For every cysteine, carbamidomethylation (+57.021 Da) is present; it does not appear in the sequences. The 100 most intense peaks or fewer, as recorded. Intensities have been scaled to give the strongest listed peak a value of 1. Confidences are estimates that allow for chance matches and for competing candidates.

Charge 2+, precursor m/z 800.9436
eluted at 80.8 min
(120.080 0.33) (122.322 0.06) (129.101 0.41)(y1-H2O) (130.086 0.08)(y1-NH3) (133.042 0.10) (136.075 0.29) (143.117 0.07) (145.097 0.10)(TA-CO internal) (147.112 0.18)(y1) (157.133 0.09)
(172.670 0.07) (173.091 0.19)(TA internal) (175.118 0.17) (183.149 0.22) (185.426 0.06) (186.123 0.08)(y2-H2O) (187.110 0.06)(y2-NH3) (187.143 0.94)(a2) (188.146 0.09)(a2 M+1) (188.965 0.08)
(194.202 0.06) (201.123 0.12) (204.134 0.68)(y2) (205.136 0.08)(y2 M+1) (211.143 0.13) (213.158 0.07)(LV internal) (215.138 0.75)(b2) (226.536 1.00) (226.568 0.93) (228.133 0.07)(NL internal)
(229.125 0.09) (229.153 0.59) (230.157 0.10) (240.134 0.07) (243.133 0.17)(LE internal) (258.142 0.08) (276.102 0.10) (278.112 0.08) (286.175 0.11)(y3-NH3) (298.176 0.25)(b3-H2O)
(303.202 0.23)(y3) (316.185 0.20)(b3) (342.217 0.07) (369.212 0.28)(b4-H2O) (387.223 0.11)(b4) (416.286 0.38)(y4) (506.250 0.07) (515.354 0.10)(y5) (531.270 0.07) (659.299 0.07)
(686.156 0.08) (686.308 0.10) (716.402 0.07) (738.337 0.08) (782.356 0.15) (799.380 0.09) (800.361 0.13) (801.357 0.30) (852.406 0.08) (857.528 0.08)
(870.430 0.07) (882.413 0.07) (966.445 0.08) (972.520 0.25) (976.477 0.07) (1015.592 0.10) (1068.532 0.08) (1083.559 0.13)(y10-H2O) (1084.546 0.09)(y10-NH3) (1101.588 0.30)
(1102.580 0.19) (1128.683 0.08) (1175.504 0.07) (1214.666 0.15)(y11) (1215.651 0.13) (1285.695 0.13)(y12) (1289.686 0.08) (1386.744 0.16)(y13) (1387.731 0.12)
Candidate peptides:
1. TLTALEDDNLVLVGK (99%)
Modifications: none
Chemical formula: C70H121N17O25
Calculated monoisotopic mass: 1599.8720 Da
Intensity explained: 44%
Backbone bonds with an ion: 8 of 14
Source protein: Galactokinase (CBS1_01815, A0ABX5QQK0)
Position in protein: 253-267
Taxon: Fervidobacterium changbaicum
Order taken from the database: T1-L2, L5-L10

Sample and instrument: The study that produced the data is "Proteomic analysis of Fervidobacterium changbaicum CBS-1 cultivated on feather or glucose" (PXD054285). This sample is of Fervidobacterium changbaicum origin. Sample details: strain: CBS-1; genome: CP026721. The protease used was trypsin. Instrument for these spectra: Orbitrap Exploris 480.